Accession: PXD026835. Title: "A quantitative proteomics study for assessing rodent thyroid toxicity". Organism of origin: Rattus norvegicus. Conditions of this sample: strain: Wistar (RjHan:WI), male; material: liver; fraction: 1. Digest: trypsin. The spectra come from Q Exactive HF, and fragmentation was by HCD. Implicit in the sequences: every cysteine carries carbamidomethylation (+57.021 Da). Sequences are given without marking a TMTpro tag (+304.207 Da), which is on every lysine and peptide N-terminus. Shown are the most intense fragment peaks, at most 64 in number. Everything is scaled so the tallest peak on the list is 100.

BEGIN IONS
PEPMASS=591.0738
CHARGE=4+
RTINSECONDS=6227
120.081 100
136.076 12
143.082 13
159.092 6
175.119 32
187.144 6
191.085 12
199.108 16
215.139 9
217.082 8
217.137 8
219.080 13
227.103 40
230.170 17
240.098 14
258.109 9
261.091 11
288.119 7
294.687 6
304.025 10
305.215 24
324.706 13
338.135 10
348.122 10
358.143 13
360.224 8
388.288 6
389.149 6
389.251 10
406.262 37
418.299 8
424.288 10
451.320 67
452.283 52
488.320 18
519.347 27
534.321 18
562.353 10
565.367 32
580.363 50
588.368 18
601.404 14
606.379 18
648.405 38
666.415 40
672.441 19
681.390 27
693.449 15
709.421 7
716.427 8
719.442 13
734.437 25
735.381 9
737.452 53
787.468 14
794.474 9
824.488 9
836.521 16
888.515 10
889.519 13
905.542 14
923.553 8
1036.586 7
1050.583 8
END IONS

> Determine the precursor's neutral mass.
Taking the proton mass 1.00728 off the m/z and then multiplying by 4 gives 2360.266 Da.

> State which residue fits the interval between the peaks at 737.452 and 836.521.
The residue mass of valine (V) is 99.068, which matches the gap of 99.069.

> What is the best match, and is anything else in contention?
FLTAVSMEQPEMLEK
Estimated confidence: high, 99%

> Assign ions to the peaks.
ion	m/z
y1	451.32
y2	580.36
y3	693.45
y4	824.49
y6	1050.58
b1	452.28
b2	565.37
b3	666.42
b4	737.45
b5	836.52
b6	923.55
y2-H2O	562.35
b3-H2O	648.41
b4-H2O	719.44
b6-H2O	905.54
b7-H2O	1036.59
a1	424.29
int LT-CO	187.14
int SM-CO	191.09
int PE-CO	199.11
int LT	215.14
int SM	219.08
int PE	227.10
int EQ-H2O	240.10
int EQ	258.11
int ME	261.09
int SME	348.12
int PEM	358.14
int MEQ	389.15
imm. F	120.08
cleaved tag	305.22
Probable co-eluting peptide: TLSQFTDALVTIR, charge 3, m/z 590.34; its peaks: y1 175.12, y3 389.25, y4 488.32, b2 519.35, y5 601.40, b3 606.38, y6 672.44, b4 734.44, y7 787.47, y8 888.52